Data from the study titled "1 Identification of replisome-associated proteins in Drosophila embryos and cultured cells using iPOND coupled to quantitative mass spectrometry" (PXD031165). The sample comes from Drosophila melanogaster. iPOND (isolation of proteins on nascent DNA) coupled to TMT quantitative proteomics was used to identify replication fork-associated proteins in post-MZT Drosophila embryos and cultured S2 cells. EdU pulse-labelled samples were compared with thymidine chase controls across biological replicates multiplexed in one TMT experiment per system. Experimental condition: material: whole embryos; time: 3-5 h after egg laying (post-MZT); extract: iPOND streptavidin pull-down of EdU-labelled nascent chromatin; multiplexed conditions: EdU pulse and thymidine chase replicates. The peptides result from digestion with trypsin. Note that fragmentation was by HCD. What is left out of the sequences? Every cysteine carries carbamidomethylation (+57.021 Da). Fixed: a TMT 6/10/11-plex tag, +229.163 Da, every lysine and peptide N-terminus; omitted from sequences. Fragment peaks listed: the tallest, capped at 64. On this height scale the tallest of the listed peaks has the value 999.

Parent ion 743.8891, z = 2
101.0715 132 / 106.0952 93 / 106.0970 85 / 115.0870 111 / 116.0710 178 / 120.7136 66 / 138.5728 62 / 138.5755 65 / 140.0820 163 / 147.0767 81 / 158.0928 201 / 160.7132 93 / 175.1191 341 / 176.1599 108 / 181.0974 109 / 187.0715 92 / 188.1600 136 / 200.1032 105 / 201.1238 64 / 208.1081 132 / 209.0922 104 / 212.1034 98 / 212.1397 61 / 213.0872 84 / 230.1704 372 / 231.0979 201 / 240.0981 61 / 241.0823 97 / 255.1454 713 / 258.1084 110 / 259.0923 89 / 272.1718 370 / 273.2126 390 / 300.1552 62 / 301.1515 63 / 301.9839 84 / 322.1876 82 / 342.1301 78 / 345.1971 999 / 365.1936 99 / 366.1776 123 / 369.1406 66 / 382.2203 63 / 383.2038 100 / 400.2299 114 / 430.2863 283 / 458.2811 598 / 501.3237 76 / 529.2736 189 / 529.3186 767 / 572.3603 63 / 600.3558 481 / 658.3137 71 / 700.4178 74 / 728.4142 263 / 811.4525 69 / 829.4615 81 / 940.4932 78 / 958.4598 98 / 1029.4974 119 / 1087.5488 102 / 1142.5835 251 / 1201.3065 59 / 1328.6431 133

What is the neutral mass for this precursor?
From (m/z − 1.00728) × 2 we get 1485.764 Da.

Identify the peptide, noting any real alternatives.
DLAAQTEEQPR (0.99)

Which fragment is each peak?
175.1191  y1
272.1718  y2
400.2299  y3
529.2736  y4
658.3137  y5
958.4598  y8
1029.4974  y9
1142.5835  y10
345.1971  b1
458.2811  b2
529.3186  b3
600.3558  b4
728.4142  b5
829.4615  b6
1087.5488  b8
158.0928  y1-NH3
255.1454  y2-NH3
382.2203  y3-H2O
383.2038  y3-NH3
811.4525  b6-H2O
940.4932  b7-H2O
430.2863  a2
501.3237  a3
572.3603  a4
700.4178  a5
200.1032  internal-AQ
213.0872  internal-TE-H2O
231.0979  internal-TE
240.0981  internal-EQ-H2O
241.0823  internal-EE-H2O
258.1084  internal-EQ
259.0923  internal-EE
301.1515  internal-AQT
101.0715  immonium Q
230.1704  cleaved tag

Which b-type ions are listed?
b1, b2, b3, b4, b5, b6 and b8.

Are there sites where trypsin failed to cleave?
Count: 0.